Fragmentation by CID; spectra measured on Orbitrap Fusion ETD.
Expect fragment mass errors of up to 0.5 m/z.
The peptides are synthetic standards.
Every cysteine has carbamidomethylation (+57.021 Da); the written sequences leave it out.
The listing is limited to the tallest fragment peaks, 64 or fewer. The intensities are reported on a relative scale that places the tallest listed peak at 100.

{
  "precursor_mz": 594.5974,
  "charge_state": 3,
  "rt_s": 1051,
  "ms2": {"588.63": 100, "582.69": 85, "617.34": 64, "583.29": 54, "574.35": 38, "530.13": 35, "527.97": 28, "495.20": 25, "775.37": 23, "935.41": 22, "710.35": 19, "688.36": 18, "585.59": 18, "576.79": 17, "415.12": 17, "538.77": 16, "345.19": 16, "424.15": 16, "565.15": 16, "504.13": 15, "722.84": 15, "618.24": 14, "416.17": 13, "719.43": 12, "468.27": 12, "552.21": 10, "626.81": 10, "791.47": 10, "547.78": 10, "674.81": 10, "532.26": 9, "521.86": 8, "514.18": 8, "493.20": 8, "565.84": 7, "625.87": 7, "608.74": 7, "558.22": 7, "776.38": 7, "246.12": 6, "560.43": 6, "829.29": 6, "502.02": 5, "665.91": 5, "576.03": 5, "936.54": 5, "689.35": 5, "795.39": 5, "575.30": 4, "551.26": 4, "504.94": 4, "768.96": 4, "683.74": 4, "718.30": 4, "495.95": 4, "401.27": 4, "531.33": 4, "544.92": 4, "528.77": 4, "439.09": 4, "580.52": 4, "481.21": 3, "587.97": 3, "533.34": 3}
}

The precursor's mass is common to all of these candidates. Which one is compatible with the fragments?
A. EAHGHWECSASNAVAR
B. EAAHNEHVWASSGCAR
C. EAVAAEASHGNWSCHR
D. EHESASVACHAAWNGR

Option A: EAHGHWECSASNAVAR. Compare the matched b and y ions: 22 for A, 5 for B, 1 for C and 5 for D.

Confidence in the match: 99%
Assignments: 246.12 = y2, 345.19 = y3, 424.15 = b7 2+, 468.27 = y9 2+, 495.20 = b8-H2O 2+, 504.13 = b8 2+, 514.18 = b5-H2O, 527.97 = y14 3+, 530.13 = y5, 532.26 = b5, 533.34 = b5 isotope, 538.77 = b9-H2O 2+, 547.78 = b9 2+, 574.35 = b10-H2O 2+, 583.29 = b10 2+, 588.63 = prec-H2O 3+, 617.34 = y6, 618.24 = y6 isotope, 625.87 = y11 2+, 626.81 = b11 2+, 674.81 = b12-H2O 2+, 683.74 = b12 2+, 688.36 = y7, 689.35 = y7 isotope, 710.35 = b13-H2O 2+, 718.30 = b6, 719.43 = b13 2+, 722.84 = y13 2+, 768.96 = b14 2+, 775.37 = y8, 776.38 = y8 isotope, 791.47 = y14 2+, 829.29 = b7-H2O, 935.41 = y9, 936.54 = y9 isotope